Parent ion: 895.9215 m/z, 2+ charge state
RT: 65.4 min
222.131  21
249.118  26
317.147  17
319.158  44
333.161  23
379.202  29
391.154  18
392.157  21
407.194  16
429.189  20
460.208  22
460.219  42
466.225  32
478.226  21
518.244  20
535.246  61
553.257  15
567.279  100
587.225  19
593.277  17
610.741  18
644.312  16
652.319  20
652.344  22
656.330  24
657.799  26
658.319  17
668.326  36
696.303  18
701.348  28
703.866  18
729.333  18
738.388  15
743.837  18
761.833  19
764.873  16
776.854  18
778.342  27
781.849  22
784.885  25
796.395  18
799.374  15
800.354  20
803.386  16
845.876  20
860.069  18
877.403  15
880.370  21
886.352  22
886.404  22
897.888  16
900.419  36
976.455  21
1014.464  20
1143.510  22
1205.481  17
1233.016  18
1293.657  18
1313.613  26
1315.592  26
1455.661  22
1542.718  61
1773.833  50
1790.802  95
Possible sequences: {"TTFAGGIENTETSTAYK": 0.85}
PTMs: none
Elemental formula: C77H119N19O30
Monoisotopic mass: 1789.8370 Da
Error: -4.8 ppm
Intensity explained: 16%
Protein's organism: Flavobacterium johnsoniae
Measured neutral mass: 1789.828 Da
Assignments: 535.246 b6; 460.219 b5-H2O; 900.419 y8; 1313.613 y12; 1143.510 y10; 478.226 b5; 652.319 y6-H2O; 1014.464 y9; 799.374 y7

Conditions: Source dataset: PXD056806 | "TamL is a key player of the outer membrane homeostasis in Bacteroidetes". Sample organism: Flavobacterium johnsoniae. Sample details: medium: CYE medium. The protease used was trypsin. The spectra were recorded on timsTOF Pro.